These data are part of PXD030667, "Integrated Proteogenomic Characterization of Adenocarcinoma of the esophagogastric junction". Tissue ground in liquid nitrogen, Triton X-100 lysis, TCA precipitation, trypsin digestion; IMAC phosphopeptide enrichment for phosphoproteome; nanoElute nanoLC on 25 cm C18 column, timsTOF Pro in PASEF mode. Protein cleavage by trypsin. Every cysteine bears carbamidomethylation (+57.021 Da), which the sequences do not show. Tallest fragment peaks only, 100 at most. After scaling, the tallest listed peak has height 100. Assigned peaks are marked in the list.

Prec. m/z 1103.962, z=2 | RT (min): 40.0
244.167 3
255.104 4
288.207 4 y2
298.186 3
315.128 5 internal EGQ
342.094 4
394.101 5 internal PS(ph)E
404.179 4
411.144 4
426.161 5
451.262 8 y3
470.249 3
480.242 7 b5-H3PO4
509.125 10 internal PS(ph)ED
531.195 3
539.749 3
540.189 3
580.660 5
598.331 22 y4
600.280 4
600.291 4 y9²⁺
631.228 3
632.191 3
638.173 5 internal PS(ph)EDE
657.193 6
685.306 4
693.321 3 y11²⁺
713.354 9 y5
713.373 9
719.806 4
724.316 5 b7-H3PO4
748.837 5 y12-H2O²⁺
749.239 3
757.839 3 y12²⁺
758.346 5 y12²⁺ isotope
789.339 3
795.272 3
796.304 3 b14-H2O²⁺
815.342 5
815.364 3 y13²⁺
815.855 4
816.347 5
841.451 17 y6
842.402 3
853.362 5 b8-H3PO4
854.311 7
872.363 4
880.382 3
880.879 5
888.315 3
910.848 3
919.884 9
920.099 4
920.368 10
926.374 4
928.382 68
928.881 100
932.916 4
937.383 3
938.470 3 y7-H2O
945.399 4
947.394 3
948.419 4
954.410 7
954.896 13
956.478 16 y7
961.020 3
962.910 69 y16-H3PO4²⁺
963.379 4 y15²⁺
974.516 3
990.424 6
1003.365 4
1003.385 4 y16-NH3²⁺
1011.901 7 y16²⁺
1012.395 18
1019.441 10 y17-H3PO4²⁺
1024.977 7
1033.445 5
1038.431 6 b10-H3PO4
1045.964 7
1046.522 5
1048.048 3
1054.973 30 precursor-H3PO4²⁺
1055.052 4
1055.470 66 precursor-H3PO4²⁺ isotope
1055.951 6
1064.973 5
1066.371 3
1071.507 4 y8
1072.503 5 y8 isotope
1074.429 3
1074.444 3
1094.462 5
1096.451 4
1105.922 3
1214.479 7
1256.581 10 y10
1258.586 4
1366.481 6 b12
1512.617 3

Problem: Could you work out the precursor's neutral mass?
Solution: 2205.909 Da, obtained as 2 × (m/z − 1.00728).

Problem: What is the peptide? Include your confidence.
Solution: {"ALPS(ph)EDEEGQDDKDFYLR": "99%"}